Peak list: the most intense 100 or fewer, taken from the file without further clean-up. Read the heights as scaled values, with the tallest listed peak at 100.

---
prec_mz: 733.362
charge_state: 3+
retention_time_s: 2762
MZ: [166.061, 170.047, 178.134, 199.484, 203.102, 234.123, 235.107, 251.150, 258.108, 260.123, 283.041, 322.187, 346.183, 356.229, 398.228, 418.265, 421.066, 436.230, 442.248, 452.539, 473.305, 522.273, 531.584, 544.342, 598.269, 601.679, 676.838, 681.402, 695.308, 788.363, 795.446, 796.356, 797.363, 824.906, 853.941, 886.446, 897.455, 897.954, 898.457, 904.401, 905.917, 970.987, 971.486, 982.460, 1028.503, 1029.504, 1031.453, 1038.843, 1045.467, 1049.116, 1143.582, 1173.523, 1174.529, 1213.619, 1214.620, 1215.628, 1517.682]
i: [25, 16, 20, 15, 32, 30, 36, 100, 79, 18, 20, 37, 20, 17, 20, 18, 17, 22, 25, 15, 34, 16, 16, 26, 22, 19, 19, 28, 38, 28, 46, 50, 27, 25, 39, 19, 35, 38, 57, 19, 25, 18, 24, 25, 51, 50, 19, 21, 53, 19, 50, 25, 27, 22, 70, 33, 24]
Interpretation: AADFSGRPQDQMVNHAVQVK (prob. 99%)
Theoretical neutral mass: 2197.0698 Da; Intensity explained: 38%; Taxon: Sparus aurata
Peak identities:
- 258.108: b3
- 356.229: y3-18
- 398.228: y7^2+
- 436.230: int HAVQ
- 473.305: y4
- 544.342: y5
- 681.402: y6
- 795.446: y7
- 853.941: y15^2+
- 897.455: y16^2+
- 897.954: y16^2+ iso1
- 898.457: y16^2+ iso2
- 970.987: y17^2+
- 971.486: y17^2+ iso1
- 1028.503: y18^2+
- 1045.467: b10
- 1173.523: b11
- 1174.529: b11 iso1
- 1517.682: b14

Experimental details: This sample is of Sparus aurata origin. Sample conditions: material: liver; trial: overcrowding; time: 54 days. Digested with trypsin. Instrument = Q Exactive.